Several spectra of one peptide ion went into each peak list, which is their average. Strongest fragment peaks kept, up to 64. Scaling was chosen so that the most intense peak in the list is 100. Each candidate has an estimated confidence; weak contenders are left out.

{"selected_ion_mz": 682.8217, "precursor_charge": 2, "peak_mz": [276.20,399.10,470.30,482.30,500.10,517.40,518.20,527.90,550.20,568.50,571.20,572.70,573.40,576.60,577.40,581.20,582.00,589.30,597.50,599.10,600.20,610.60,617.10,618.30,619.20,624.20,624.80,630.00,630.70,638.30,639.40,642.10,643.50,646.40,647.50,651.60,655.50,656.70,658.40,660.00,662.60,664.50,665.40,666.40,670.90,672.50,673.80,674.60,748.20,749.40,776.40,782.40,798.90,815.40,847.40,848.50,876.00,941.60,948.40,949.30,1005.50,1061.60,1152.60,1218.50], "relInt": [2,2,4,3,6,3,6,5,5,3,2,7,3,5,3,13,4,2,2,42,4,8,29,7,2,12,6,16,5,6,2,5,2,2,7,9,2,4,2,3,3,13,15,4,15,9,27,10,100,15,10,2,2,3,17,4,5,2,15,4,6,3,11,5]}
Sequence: SDTLTVPTDEMR
Confidence in the match: confident
Other contenders: n/a
Modified residues: none | Formula: C55H93N15O23S | Theoretical neutral mass: 1363.6289 Da | Intensity explained: 49% | Protein match: Probable low-specificity L-threonine aldolase (gly1, O13940)
Annotated peaks: 748.20 [y6+] | 599.10 [b6-H2O+] | 617.10 [b6+] | 673.80 [precursor-H2O++] | 847.40 [y7+] | 948.40 [y8+] | 500.10 [b5-H2O+] | 518.20 [b5+] | 550.20 [y4+] | 600.20 [b6-H2O+ iso1] | 949.30 [y8+ iso1] | 848.50 [y7+ iso1] | 1061.60 [y9+] | 815.40 [b8+] | 399.10 [b4-H2O+] | 589.30 [a6+] | 276.20 [a3+]

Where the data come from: Sample species: Schizosaccharomyces pombe. Fragmented using CID. Expect fragment mass errors of up to 0.5 m/z.